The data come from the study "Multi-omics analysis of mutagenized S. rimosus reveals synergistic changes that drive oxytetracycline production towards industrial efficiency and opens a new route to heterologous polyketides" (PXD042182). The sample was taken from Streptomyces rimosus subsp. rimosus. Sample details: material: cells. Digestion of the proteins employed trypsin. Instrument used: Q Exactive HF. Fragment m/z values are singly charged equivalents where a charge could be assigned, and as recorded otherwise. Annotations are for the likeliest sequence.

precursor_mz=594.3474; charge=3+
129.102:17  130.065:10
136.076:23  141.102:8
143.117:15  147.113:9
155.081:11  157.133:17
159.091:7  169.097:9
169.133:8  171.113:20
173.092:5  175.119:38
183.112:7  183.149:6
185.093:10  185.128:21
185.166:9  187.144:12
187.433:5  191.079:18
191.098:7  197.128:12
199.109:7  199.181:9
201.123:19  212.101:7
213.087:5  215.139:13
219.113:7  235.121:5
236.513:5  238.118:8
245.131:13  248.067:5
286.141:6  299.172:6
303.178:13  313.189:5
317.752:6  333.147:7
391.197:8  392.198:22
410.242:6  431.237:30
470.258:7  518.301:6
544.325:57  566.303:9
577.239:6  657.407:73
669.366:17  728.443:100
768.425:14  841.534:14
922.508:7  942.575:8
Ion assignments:
* 175.119 = y(1)
* 303.178 = y(2)
* 431.237 = y(3)
* 544.325 = y(4)
* 657.407 = y(5)
* 728.443 = y(6)
* 841.534 = y(7)
* 942.575 = y(8)
* 171.113 = b(2)
* 299.172 = b(3)
* 669.366 = b(7)
* 768.425 = b(8)
* 922.508 = b(10)-18
* 143.117 = a(2)
* 155.081 = int(AT-18)
* 157.133 = int(AL-28)
* 173.092 = int(AT)
* 185.128 = int(AL)
* 187.144 = int(TI-28)
* 197.128 = int(TI-18)
* 215.139 = int(TI)
* 286.141 = int(ADV)
* 313.189 = int(QAL)
Potential peptides: {"VAQALADVATIAILQQR": 0.99}
Modifications: none | Calculated monoisotopic mass: 1780.0207 Da | Precursor error: -0.2 ppm | Intensity explained: 62% | Bonds covered: 12 of 16 | Protein: ANTAR domain protein (SRIMR7_02745, A0ABY3YSZ8) | Location: 151-167 | Measured neutral mass: 1780.020 Da | Stretches of unproven order: V1-A2, A4-D7